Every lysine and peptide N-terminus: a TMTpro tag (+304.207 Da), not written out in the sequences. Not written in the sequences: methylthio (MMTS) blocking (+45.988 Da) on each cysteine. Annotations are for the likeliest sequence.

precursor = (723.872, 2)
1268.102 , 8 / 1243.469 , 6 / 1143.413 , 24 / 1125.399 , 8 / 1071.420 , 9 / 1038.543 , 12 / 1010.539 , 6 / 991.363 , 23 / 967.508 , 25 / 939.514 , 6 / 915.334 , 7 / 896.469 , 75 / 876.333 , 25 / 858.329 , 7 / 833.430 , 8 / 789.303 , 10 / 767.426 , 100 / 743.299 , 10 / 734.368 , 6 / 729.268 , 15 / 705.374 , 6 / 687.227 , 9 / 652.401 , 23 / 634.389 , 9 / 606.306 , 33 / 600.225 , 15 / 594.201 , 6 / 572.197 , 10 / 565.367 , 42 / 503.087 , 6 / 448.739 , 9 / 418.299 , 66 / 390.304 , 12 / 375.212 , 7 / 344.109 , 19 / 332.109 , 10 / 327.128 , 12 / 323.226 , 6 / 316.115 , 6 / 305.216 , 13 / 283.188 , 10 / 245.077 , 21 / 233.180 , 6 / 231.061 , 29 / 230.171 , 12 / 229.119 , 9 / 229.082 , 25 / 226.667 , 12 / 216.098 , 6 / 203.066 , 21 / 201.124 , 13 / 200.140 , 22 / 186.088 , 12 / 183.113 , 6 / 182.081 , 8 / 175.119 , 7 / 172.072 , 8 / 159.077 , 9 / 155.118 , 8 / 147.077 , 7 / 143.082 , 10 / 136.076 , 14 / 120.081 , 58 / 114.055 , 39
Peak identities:
182.08: y1 +Y
418.30: b1 +L
565.37: b2 +F
652.40: b3 +S
767.43: b4 +D
896.47: b5 +E
967.51: b6 +A
1038.54: b7 +A
634.39: b3-H2O
390.30: a1
939.51: a6
143.08: internal AA
186.09: internal AN
203.07: internal SD
245.08: internal DE
316.12: internal DEA
332.11: internal SDE
120.08: immonium F
136.08: immonium Y
305.22: cleaved tag
Peptide call: LFSDEAANIY
P(correct): 99%
PTMs: only the fixed ones
Molecular formula: C60[13C]7H100N12[15N]2O21
Taxon: Homo sapiens
Precursor neutral mass: 1445.729 Da
Peptide ends: one end was not made by the enzyme
Order taken from the database: N8-I9

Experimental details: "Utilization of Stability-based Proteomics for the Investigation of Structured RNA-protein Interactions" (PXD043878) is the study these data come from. Species of origin: Homo sapiens. Digestion enzyme: trypsin. Run on Orbitrap Exploris 480, fragmented with HCD.